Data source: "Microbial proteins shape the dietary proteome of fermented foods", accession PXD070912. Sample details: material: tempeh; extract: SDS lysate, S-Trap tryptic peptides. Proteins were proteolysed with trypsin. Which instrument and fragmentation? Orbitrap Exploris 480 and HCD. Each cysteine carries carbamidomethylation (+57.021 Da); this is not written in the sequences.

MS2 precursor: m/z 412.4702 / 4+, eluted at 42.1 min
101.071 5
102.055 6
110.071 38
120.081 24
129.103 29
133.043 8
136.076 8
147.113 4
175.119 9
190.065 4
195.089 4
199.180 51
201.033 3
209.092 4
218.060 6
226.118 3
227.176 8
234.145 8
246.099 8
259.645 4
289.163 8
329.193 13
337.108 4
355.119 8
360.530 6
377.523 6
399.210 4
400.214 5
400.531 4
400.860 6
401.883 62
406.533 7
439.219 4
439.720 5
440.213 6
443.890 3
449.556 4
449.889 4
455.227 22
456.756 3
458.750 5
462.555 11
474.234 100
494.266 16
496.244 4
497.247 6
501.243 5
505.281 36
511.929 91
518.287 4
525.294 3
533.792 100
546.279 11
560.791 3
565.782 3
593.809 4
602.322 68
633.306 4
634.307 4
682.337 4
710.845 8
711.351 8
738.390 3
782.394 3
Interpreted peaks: 175.119 -> y1, 329.193 -> y3, 400.214 -> y7++, 456.756 -> y8++, 505.281 -> y9++, 533.792 -> y10++, 602.322 -> y11++, 401.883 -> y11+++, 682.337 -> y12++, 455.227 -> y12+++, 710.845 -> y13++, 474.234 -> y13+++, 511.929 -> y14+++, 227.176 -> b2, 711.351 -> y6-NH3, 782.394 -> y7-NH3, 593.809 -> y11-NH3++, 199.180 -> a2, 190.065 -> int. GC-CO, 195.089 -> int. HG, 218.060 -> int. GC, 355.119 -> int. GCH, 497.247 -> int. NREP, 102.055 -> imm. E, 110.071 -> imm. H, 133.043 -> imm. C(cam)
Sequence: LLGCHGPLANREPGR
Reliability: 99%
Mods: only the fixed ones; Theoretical neutral mass: 1645.8471 Da; Precursor mass error: +2.8 ppm; Intensity explained: 73%; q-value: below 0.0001; Measured neutral mass: 1645.852 Da